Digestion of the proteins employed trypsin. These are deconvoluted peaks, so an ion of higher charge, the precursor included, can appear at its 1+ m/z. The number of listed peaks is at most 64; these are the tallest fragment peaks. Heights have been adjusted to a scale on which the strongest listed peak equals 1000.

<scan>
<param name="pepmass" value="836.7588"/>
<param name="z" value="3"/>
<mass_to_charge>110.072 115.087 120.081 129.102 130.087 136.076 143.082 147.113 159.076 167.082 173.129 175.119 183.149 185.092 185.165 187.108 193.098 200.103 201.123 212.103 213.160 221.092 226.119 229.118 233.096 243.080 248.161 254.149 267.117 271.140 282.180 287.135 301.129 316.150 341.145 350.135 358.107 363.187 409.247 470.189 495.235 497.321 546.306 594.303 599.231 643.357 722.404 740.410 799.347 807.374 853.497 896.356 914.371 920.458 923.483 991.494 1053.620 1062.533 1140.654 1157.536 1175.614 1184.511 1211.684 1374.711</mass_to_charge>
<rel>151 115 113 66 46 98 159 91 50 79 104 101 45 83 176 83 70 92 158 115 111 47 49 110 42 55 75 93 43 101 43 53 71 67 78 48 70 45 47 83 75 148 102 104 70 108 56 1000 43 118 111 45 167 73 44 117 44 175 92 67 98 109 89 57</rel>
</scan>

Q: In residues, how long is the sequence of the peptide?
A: Residue count: 23.

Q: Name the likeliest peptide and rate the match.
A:
1) AAQPNEEESLDIASSLLPPHYVK (secure, 99%)

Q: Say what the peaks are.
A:
110.072: Imm-H
115.087: a2
129.102: y1-H2O
130.087: y1-NH3
136.076: Imm-Y
143.082: b2
147.113: y1
159.076: internal-AS
173.129: internal-SL-CO
200.103: internal-AQ
201.123: internal-SL
212.103: internal-PN
226.119: internal-QP
229.118: internal-LD
271.140: b3
301.129: internal-HY
316.150: internal-SLD
341.145: internal-PNE
409.247: y3
470.189: internal-PNEE
495.235: internal-PPHY
546.306: y4
594.303: internal-PPHYV
599.231: internal-PNEEE
643.357: y5
740.410: y6
853.497: y7
1053.620: y9
1062.533: y19-NH3++
1140.654: y10
1184.511: b11
1211.684: y11